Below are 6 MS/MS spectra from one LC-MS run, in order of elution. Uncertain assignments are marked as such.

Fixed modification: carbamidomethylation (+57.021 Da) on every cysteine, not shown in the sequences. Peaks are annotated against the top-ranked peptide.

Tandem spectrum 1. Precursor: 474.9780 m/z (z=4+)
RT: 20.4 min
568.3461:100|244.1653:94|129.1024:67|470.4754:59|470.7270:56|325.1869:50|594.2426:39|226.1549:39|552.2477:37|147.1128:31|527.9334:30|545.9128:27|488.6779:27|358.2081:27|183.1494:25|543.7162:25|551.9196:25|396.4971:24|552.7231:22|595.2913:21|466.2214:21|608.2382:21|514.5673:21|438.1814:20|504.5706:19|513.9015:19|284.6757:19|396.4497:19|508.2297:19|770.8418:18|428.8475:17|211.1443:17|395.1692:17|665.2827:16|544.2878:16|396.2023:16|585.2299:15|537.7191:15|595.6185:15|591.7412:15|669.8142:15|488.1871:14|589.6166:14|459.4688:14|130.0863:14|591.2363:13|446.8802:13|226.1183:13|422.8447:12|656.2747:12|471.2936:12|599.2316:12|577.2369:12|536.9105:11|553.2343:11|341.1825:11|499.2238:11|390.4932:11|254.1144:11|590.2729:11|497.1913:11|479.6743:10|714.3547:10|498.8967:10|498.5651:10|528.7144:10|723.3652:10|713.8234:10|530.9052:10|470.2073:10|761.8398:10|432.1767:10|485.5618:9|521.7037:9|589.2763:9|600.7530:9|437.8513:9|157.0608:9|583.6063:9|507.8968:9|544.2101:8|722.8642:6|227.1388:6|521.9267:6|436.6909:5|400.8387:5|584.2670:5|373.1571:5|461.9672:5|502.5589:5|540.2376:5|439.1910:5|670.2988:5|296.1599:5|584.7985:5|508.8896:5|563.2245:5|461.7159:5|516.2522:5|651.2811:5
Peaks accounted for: 129.1024 [y1-H2O], 130.0863 [y1-NH3], 147.1128 [y1], 226.1549 [y2-H2O], 227.1388 [y2-NH3], 244.1653 [y2], 284.6757 [y5++], 325.1869 [internal PLN], 341.1825 [y3-NH3], 358.2081 [y3], 470.4754 [precursor-H2O++++], 470.7270 [precursor-NH3++++], 471.2936 [y4], 479.6743 [b9-H2O++], 488.6779 [b9++], 513.9015 [b14+++], 543.7162 [b10-H2O++], 544.2101 [b10-NH3++], 551.9196 [b15+++], 552.7231 [b10++], 568.3461 [y5], 584.2670 [b16+++], 656.2747 [b12-H2O++], 665.2827 [b12++], 761.8398 [b14-NH3++]
Candidates: {"ASDHQT(+79.97)QAGKPQPLNPK": 0.55, "AS(+79.97)DHQTQAGKPQPLNPK": 0.15}
Positional isomers that this scan does not fully resolve.

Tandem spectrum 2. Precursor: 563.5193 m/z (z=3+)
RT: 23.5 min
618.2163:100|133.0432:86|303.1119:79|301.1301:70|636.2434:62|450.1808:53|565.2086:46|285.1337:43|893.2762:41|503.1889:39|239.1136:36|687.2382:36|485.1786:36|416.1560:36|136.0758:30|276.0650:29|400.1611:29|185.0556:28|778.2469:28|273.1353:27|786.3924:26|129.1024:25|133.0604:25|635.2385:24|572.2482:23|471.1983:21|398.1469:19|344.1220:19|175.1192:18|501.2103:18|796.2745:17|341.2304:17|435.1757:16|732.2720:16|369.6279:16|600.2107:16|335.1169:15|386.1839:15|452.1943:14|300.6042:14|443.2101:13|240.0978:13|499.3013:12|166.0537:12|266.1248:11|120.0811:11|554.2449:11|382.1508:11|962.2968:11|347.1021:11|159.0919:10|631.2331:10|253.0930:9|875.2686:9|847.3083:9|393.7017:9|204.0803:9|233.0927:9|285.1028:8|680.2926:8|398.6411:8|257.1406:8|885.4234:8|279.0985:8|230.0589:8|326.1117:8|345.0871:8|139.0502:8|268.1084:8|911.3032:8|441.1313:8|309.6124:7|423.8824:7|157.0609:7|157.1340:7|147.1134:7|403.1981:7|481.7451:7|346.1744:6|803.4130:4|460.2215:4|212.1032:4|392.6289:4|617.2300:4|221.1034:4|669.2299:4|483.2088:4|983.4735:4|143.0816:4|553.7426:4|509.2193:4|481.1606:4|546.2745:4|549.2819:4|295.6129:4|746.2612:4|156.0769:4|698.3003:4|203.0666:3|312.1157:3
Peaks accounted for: 120.0811 [imm F], 133.0432 [imm C(cam)], 136.0758 [imm Y], 166.0537 [y1], 185.0556 [internal DS-H2O], 203.0666 [internal DS], 239.1136 [y2-CH4SO], 257.1406 [internal FH-CO], 273.1353 [a2], 276.0650 [internal DC], 279.0985 [internal YD], 285.1028 [y2-H2O], 285.1337 [internal FH], 300.6042 [b5-H2O++], 301.1301 [b2], 303.1119 [y2], 309.6124 [b5++], 347.1021 [internal DCA], 386.1839 [y3-CH4SO], 398.1469 [b3-H2O], 398.6411 [y6++], 400.1611 [internal DFH], 416.1560 [b3], 450.1808 [y3], 471.1983 [internal ADFH], 481.1606 [internal YDSD], 485.1786 [b4-H2O], 501.2103 [y4-CH4SO], 503.1889 [b4], 565.2086 [y4], 572.2482 [y5-CH4SO], 600.2107 [b5-H2O], 618.2163 [b5], 636.2434 [y5], 778.2469 [b6], 796.2745 [y6], 847.3083 [y7-CH4SO], 875.2686 [b7-H2O], 893.2762 [b7], 911.3032 [y7]
Candidates: {"HYDSDCDCADFHM(+15.99)": 0.95}
Protein match: Gamma-crystallin S (CRYGS, P06504)
Residues whose order the peaks leave open: H1-Y2

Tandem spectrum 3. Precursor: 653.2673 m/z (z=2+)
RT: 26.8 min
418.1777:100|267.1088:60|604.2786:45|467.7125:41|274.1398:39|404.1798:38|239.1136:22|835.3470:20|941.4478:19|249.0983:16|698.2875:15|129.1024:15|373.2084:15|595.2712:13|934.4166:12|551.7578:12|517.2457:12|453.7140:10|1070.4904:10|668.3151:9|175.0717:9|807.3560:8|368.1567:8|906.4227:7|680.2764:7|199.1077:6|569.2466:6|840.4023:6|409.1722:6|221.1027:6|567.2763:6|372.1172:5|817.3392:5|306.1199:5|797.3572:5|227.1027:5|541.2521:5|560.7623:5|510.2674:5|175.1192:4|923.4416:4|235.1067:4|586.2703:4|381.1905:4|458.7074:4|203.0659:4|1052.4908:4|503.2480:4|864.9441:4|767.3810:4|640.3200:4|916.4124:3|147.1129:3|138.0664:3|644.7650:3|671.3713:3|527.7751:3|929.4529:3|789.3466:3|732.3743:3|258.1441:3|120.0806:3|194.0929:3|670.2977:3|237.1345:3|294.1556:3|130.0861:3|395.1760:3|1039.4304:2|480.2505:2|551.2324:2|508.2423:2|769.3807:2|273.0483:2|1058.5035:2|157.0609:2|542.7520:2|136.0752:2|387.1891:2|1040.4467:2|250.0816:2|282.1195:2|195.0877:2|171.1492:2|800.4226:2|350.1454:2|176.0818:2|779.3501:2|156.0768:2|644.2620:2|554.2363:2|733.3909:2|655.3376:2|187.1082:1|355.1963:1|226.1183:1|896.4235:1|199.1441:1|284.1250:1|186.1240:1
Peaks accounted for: 171.1492 [internal VV-CO], 175.0717 [y2-H3PO4], 195.0877 [internal GH], 199.1441 [internal VV], 237.1345 [internal HV], 239.1136 [a2], 249.0983 [b2-H2O], 267.1088 [b2], 273.0483 [y2], 274.1398 [y3-H3PO4], 282.1195 [internal SGH], 294.1556 [internal GHV], 350.1454 [b3-H2O], 368.1567 [b3], 372.1172 [y3], 373.2084 [y4-H3PO4], 381.1905 [internal SGHV], 409.1722 [b7-H2O++], 418.1777 [b7++], 458.7074 [b8-H2O++], 467.7125 [b8++], 508.2423 [b9-H2O++], 510.2674 [y5-H3PO4], 517.2457 [b9++], 551.7578 [b10-H3PO4++], 554.2363 [b4], 604.2786 [precursor-H3PO4++], 644.2620 [precursor-H2O++], 670.2977 [a6], 680.2764 [b6-H2O], 698.2875 [b6], 807.3560 [a7], 817.3392 [b7-H2O], 835.3470 [b7], 840.4023 [y8-H3PO4], 906.4227 [a8], 916.4124 [b8-H2O], 934.4166 [b8], 941.4478 [y9-H3PO4], 1039.4304 [y9], 1070.4904 [y10-H3PO4]
Candidates: {"HETWSGHVVS(+79.97)S": 0.80, "HETWSGHVVSS(+79.97)": 0.20}
Positional isomers that this scan does not fully resolve.
Protein match: Calcium regulated heat stable protein 1 (CARHSP1, A0AAA9TBX6)

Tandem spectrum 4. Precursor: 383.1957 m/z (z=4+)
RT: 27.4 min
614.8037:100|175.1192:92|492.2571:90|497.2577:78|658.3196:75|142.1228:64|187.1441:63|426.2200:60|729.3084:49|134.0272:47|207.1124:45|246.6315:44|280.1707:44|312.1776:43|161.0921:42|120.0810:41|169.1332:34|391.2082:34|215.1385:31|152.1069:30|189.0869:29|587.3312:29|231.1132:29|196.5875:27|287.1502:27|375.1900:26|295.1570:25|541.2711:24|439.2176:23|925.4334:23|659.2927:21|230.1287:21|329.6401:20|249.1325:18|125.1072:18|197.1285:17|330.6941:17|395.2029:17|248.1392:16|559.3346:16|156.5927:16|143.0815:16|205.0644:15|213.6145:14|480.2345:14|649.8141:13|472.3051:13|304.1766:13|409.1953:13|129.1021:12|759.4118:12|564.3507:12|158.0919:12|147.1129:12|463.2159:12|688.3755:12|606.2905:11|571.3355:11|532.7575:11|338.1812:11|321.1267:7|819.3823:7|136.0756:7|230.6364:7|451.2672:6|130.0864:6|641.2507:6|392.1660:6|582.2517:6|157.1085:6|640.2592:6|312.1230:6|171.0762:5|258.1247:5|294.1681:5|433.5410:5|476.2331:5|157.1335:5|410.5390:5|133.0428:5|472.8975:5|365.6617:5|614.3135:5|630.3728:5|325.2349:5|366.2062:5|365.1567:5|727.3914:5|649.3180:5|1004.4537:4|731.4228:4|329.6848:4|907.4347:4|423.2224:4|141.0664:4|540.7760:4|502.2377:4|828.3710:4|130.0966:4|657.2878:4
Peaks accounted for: nothing assigned
Candidates: no peptide assigned

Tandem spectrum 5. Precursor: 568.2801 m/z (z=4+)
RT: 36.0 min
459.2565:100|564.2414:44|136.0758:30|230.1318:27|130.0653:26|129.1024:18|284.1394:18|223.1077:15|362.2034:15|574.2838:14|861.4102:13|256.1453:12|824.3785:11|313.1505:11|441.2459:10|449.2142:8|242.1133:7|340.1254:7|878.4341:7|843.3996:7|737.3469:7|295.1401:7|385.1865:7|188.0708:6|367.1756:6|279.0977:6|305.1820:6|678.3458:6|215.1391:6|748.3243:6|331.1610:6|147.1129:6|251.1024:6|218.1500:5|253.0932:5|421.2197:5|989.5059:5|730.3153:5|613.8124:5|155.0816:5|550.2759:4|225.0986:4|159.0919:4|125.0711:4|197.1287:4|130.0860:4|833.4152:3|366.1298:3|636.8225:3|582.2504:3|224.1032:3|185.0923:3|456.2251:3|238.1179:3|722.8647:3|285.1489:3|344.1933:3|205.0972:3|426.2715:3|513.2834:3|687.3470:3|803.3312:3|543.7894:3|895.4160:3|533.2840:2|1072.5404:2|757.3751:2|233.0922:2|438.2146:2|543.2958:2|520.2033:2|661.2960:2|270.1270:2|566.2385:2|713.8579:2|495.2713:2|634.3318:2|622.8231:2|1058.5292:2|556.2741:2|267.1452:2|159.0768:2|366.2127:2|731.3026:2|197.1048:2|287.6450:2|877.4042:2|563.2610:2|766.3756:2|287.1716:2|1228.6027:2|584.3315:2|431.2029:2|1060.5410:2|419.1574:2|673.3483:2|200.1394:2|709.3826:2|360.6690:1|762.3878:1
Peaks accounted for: 129.1024 [y1-H2O], 130.0860 [y1-NH3], 147.1129 [y1], 159.0919 [y3-H2O++], 197.1048 [a2], 225.0986 [b2], 360.6690 [y7-NH3++], 421.2197 [b4], 550.2759 [y10-H2O++], 713.8579 [b13-H2O++], 722.8647 [b13++], 737.3469 [y7], 757.3751 [b14-H2O++], 766.3756 [b14++], 824.3785 [y8]
Candidates: {"HSPVSPSTKTERHSPMSSSTK at M+2": 0.55}

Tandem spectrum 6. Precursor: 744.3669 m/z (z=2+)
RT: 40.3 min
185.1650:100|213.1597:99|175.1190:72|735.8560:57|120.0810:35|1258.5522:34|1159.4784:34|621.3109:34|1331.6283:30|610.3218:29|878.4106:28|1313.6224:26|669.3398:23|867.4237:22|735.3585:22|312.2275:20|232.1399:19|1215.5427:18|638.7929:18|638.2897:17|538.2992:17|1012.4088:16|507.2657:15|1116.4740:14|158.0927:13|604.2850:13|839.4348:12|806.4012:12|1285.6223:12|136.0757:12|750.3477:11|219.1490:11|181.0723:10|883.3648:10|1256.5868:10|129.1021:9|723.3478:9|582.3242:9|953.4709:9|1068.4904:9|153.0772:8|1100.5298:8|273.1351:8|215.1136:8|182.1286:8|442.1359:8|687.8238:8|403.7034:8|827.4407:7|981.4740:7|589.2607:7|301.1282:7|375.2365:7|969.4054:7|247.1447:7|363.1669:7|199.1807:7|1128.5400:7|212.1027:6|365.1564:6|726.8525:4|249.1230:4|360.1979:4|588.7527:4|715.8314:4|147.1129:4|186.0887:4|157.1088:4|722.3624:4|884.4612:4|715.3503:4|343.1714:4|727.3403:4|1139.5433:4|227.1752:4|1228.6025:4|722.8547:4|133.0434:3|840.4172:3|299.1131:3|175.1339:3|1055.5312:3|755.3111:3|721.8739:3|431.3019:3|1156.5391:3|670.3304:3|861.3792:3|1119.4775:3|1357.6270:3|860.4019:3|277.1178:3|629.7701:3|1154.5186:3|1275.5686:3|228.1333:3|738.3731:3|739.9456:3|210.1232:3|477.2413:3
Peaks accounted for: 120.0810 [imm F], 157.1088 [y1-H2O], 158.0927 [y1-NH3], 175.1190 [y1], 185.1650 [a2], 186.0887 [internal QG], 213.1597 [b2], 215.1136 [y2-NH3], 219.1490 [internal VF-CO], 232.1399 [y2], 247.1447 [internal VF], 312.2275 [b3], 343.1714 [y3-NH3], 360.1979 [y3], 507.2657 [y4], 582.3242 [a5], 588.7527 [y9++], 604.2850 [y5-NH3], 610.3218 [b5], 621.3109 [y5], 629.7701 [y10-NH3++], 638.2897 [y10++], 638.7929 [y10++ M+1], 687.8238 [y11++], 735.3585 [precursor-H2O++], 735.8560 [precursor-NH3++], 738.3731 [b6], 750.3477 [y6], 860.4019 [y7-H2O], 861.3792 [y7-NH3], 867.4237 [b7], 878.4106 [y7], 953.4709 [a8], 981.4740 [b8], 1012.4088 [y8-NH3], 1128.5400 [b9], 1159.4784 [y9-NH3], 1228.6025 [a10], 1256.5868 [b10], 1258.5522 [y10-NH3], 1275.5686 [y10], 1285.6223 [a11], 1313.6224 [b11], 1357.6270 [y11-NH3]
Candidates: {"LVVFEQENFQGR with a sodium ion in place of a proton (+21.982 Da) (unlocalised)": 0.90}
Protein match: Beta-crystallin B1 (CRYBB1, P07318)

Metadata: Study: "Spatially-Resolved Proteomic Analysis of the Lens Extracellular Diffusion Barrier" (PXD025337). Sample from Bos taurus. Recorded for this sample: material: lens cortex (laser capture microdissected). Cleaved with trypsin. Acquisition: HCD on Q Exactive Plus.